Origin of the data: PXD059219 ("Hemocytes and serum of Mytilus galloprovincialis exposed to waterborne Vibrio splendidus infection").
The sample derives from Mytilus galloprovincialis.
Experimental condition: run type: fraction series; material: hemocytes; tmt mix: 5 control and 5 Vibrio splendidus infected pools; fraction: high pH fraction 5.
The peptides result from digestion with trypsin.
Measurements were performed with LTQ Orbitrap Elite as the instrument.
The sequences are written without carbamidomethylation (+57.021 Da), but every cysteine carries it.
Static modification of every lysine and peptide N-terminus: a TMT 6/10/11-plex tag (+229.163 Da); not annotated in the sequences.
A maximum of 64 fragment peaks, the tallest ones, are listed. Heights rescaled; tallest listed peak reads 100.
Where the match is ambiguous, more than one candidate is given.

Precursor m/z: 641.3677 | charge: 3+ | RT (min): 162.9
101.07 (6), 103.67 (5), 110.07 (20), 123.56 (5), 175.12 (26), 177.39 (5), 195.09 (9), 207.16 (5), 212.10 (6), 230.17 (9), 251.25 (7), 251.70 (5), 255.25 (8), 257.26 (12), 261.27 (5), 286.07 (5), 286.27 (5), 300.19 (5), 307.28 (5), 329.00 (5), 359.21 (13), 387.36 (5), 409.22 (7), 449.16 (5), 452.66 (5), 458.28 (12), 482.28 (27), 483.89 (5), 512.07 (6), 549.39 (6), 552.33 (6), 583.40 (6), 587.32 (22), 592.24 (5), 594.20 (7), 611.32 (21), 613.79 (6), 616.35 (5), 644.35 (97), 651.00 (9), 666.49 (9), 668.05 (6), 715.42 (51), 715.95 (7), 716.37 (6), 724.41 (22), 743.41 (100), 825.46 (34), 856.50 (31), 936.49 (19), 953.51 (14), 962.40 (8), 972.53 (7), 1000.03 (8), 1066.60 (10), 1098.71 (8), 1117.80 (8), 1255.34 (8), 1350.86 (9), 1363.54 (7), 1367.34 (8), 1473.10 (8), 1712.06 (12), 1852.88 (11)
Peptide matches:
#1 EVEGVILQTLEGHLR	high, 99%
Modified residues: only the fixed ones | Molecular formula: C82[13C]4H145N22[15N]O26 | Intensity explained: 65% | Bonds covered: 12 of 14 | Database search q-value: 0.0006 | Protein's organism: Mytilus galloprovincialis | Neutral mass: 1921.081 Da
Annotated peaks:
101.07 6 imm Q
103.67 5 none
110.07 20 imm H
123.56 5 none
175.12 26 y1
177.39 5 none
195.09 9 internal GH
207.16 5 none
212.10 6 none
230.17 9 whole tag
251.25 7 none
251.70 5 none
255.25 8 none
257.26 12 none
261.27 5 none
286.07 5 none
286.27 5 none
300.19 5 none
307.28 5 none
329.00 5 none
359.21 13 b1
387.36 5 none
409.22 7 none
449.16 5 none
452.66 5 none
458.28 12 b2
482.28 27 y4
483.89 5 none
512.07 6 none
549.39 6 none
552.33 6 none
583.40 6 none
587.32 22 b3
592.24 5 none
594.20 7 none
611.32 21 y5
613.79 6 none
616.35 5 a4
644.35 97 b4
651.00 9 none
666.49 9 none
668.05 6 none
715.42 51 a5
715.95 7 none
716.37 6 none
724.41 22 y6
743.41 100 b5
825.46 34 y7
856.50 31 b6
936.49 19 y8-NH3
953.51 14 y8
962.40 8 none
972.53 7 none
1000.03 8 none
1066.60 10 y9
1098.71 8 none
1117.80 8 none
1255.34 8 none
1350.86 9 none
1363.54 7 none
1367.34 8 none
1473.10 8 none
1712.06 12 none
1852.88 11 none